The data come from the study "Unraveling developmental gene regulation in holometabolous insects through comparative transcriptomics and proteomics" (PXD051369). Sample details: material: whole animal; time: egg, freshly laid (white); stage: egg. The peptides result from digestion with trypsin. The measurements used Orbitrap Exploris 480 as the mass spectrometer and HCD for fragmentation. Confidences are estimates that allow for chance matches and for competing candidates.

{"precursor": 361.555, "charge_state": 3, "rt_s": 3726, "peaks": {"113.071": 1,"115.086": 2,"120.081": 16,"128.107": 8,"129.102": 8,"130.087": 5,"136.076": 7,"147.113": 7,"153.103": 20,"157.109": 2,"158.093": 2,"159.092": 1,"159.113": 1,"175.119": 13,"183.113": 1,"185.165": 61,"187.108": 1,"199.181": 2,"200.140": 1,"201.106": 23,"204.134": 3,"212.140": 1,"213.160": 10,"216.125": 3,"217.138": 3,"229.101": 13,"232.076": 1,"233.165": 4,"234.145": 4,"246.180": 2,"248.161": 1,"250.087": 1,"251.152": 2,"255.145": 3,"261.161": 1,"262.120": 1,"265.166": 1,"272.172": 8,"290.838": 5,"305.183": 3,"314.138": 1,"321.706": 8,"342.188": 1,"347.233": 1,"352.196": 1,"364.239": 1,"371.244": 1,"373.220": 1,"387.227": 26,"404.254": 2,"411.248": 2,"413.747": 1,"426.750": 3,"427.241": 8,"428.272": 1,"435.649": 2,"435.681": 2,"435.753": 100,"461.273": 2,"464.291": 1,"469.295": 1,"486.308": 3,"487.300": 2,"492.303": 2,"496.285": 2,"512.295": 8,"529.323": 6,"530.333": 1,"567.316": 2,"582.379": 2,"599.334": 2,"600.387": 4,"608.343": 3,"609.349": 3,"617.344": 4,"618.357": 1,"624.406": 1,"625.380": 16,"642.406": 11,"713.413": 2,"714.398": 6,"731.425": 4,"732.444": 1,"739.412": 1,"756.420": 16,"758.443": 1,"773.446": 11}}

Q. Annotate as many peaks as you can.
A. 435.75 -> y(7)^2 | 185.17 -> a(2) | 387.23 -> y(6)^2 | 201.11 -> int(PM-28) | 625.38 -> y(5)-17 | 756.42 -> y(6)-17 | 175.12 -> y(1) | 229.10 -> int(PM) | 642.41 -> y(5) | 773.45 -> y(6) | 213.16 -> b(2) | 272.17 -> y(2) | 512.30 -> y(4)-17 | 321.71 -> y(5)^2 | 427.24 -> y(7)-17^2 | 529.32 -> y(4) | 290.84 -> y(7)^3 | 255.15 -> y(2)-17 | 426.75 -> y(7)-18^2 | 157.11 -> y(1)-18 | 599.33 -> int(PMLTR) | 158.09 -> y(1)-17 | 411.25 -> y(3)-17 | 342.19 -> int(IPM) | 428.27 -> y(3) | 265.17 -> y(4)^2

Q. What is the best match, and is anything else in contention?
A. VIPMLTRPR
Posterior probability: 99%
Other contenders: none